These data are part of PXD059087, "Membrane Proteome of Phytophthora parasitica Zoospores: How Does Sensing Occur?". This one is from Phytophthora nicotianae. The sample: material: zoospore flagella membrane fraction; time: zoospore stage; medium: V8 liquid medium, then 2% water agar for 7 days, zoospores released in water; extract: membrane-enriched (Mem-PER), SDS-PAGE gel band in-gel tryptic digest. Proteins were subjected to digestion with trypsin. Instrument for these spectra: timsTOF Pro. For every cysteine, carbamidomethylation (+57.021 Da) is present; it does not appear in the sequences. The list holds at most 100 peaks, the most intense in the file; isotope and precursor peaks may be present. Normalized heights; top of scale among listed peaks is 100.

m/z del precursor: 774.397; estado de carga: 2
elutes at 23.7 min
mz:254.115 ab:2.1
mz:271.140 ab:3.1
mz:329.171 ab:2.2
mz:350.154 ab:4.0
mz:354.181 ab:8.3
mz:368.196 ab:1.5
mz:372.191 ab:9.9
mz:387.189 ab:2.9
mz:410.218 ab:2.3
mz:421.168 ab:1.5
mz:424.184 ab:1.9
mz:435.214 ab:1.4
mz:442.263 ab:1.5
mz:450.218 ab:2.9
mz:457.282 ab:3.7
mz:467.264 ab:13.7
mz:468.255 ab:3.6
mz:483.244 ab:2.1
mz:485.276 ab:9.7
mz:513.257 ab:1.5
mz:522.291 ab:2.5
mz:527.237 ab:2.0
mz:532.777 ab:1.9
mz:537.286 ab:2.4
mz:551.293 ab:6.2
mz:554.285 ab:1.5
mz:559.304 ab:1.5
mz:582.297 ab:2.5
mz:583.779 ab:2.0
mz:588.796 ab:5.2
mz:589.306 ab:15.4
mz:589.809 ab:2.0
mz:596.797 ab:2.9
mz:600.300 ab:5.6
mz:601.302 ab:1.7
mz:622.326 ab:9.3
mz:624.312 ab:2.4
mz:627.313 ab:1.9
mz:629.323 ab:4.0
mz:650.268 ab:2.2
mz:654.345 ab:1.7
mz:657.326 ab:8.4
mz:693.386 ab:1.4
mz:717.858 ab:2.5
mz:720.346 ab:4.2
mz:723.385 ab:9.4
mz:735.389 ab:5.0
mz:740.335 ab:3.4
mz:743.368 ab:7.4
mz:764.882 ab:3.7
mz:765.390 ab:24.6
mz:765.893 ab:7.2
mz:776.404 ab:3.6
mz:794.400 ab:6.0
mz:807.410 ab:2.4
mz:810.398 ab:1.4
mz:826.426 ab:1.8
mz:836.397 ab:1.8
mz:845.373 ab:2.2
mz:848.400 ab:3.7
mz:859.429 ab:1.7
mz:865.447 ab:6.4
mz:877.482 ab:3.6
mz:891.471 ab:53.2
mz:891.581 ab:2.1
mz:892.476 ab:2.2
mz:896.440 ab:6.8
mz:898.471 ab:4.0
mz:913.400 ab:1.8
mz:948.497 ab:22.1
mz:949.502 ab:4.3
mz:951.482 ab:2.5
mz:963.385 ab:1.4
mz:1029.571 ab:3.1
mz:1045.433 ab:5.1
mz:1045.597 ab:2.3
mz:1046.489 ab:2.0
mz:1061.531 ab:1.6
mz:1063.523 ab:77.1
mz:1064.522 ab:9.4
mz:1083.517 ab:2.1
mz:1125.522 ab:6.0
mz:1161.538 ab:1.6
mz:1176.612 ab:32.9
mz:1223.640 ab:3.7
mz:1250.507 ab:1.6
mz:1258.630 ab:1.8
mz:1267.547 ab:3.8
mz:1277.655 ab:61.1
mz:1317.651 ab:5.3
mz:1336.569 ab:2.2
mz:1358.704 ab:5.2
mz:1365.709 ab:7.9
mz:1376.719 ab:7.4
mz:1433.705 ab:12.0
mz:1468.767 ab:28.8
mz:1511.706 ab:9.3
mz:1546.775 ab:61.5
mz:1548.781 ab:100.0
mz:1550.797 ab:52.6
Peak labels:
| m/z | ion |
|---|---|
| 551.293 | y4 |
| 622.326 | y5 |
| 723.385 | y6 |
| 794.400 | y7 |
| 891.471 | y8 |
| 948.497 | y9 |
| 1063.523 | y10 |
| 1176.612 | y11 |
| 588.796 | y11²⁺ |
| 1277.655 | y12 |
| 1376.719 | y13 |
| 271.140 | b3 |
| 372.191 | b4 |
| 485.276 | b5 |
| 600.300 | b6 |
| 657.326 | b7 |
| 776.404 | y7-H2O |
| 1046.489 | y10-NH3 |
| 1358.704 | y13-H2O |
| 254.115 | b3-NH3 |
| 354.181 | b4-H2O |
| 467.264 | b5-H2O |
| 468.255 | b5-NH3 |
| 582.297 | b6-H2O |
| 807.410 | b9-H2O |
| 457.282 | a5 |
| 765.390 | precursor-H2O²⁺ |
| 387.189 | int(TLN[Deamidated]G) |
| 601.302 | b6+i |
| 765.893 | precursor-H2O²⁺+i |
| 892.476 | y8+i |
| 949.502 | y9+i |
| 1064.522 | y10+i |
ID: NGVTLN[Deamidated]GPATANYVR
Certainty: 0.99
Other possibilities: none
Calculated monoisotopic mass: 1546.7740 Da | Cleavages seen: 10 of 14 | Order not fixed by the main ion series: N1-G2, N12-R15